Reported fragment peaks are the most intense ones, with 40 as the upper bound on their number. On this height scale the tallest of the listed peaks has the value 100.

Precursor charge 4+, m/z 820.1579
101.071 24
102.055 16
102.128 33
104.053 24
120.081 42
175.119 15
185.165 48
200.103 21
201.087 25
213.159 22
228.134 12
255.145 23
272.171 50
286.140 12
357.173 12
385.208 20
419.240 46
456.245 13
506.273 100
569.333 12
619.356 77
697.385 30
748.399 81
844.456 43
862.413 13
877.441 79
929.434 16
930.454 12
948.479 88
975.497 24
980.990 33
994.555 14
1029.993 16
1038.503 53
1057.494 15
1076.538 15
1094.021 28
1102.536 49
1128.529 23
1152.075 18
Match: IVGDLAQFMVQN(+0.98)GLSRAEAEAQAEELSFPR 0.98
Molecular formula: C142H225N39O48S
Taxon: Homo sapiens
Order not shown by the fragments: I1-V2, G3-D4, L5-A6, G13-A21
Fragment ions: 101.071 (immonium Q), 102.055 (immonium E), 104.053 (immonium M), 120.081 (immonium F), 175.119 (y1), 185.165 (a2), 200.103 (AQ internal), 201.087 (AE internal), 213.159 (b2), 228.134 (VQ internal), 255.145 (y2-NH3), 272.171 (y2), 286.140 (GDL internal), 385.208 (b4), 419.240 (y3), 506.273 (y4), 569.333 (b6), 619.356 (y5), 697.385 (b7), 748.399 (y6), 844.456 (b8), 877.441 (y7), 948.479 (y8), 975.497 (b9), 980.990 (y18++), 1029.993 (y19-NH3++), 1038.503 (y19++), 1076.538 (y9), 1094.021 (y20-NH3++), 1102.536 (y20++), 1152.075 (y21++)

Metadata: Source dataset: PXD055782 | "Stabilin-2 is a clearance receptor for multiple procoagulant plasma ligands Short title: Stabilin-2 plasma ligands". The sample was prepared from Homo sapiens. Recorded for this sample: material: cultured cells incubated with human plasma; treatment: human plasma and biotin (TurboID proximity labeling); extract: streptavidin pull-down of biotinylated proteins. Digestion protease: trypsin. Data were collected with HCD fragmentation on Q Exactive.